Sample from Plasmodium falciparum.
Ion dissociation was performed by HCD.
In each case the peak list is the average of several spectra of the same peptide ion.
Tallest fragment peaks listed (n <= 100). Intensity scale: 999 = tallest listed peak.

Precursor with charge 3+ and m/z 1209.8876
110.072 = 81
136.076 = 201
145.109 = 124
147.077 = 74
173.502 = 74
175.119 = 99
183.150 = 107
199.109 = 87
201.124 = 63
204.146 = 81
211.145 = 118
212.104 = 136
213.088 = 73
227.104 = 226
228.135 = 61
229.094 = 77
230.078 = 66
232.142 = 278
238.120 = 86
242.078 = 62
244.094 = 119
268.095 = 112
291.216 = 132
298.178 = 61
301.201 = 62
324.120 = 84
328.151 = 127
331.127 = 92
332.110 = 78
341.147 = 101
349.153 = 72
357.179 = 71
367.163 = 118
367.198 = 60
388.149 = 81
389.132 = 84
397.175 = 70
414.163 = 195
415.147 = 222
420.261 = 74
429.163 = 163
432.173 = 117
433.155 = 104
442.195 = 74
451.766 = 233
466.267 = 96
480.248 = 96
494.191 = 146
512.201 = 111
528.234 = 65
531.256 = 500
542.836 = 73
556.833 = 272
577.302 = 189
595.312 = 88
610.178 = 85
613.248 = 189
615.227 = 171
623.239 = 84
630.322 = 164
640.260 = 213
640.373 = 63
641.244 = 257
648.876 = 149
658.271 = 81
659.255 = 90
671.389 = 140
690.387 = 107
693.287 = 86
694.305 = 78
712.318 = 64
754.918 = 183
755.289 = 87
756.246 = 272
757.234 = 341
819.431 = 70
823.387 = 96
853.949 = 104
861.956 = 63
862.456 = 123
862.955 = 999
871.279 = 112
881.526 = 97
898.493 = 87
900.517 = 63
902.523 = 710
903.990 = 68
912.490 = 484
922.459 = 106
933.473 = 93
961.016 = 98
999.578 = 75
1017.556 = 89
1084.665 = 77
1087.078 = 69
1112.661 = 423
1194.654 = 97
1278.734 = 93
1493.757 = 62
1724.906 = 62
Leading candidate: (+144.10)-SPSDVK(+144.10)PLPSPDTDVPLSS(+79.97)VEIENPETS(+79.97)DQ (0.30) / (+144.10)-SPSDVK(+144.10)PLPSPDTDVPLS(+79.97)S(+79.97)VEIENPETSDQ (0.25) / (+144.10)-SPSDVK(+144.10)PLPSPDTDVPLS(+79.97)SVEIENPETS(+79.97)DQ (0.20) / (+144.10)-SPSDVK(+144.10)PLPSPDTDVPLSS(+79.97)VEIENPET(+79.97)SDQ (0.15)
Fragment assignments for the leading candidate:
- cleaved tag, 145.109
- y1, 147.077
- internal PL-CO, 183.150
- internal PE-CO, 199.109
- internal LS, 201.124
- a1, 204.146
- internal PL, 211.145
- internal NP, 212.104
- internal PD, 213.088
- internal PE, 227.104
- b1, 232.142
- y2-H2O, 244.094
- internal LPS, 298.178
- a2, 301.201
- internal PET, 328.151
- y3-H3PO4, 331.127
- internal DTD, 332.110
- internal ENP, 341.147
- internal IEN, 357.179
- internal PSPD, 397.175
- internal PDTD, 429.163
- y4-H3PO4, 432.173
- internal NPET, 442.195
- b6++, 451.766
- internal PDTDV, 528.234
- b4, 531.256
- b8++, 556.833
- internal PETS(+79.97)D, 610.178
- internal PSPDTD, 613.248
- b5, 630.322
- b10++, 648.876
- y6-H3PO4, 658.271
- internal PSDVK(+144.10), 671.389
- internal PLSS(+79.97)VE, 693.287
- b12++, 754.918
- y6, 756.246
- b14-H2O++, 853.949
- b14++, 862.955
- b6, 902.523
- b15++, 912.490
- b16++, 961.016
- b7, 999.578
- b17++, 1017.556
- a8, 1084.665
- b8, 1112.661
- b10-H2O, 1278.734
- b14, 1724.906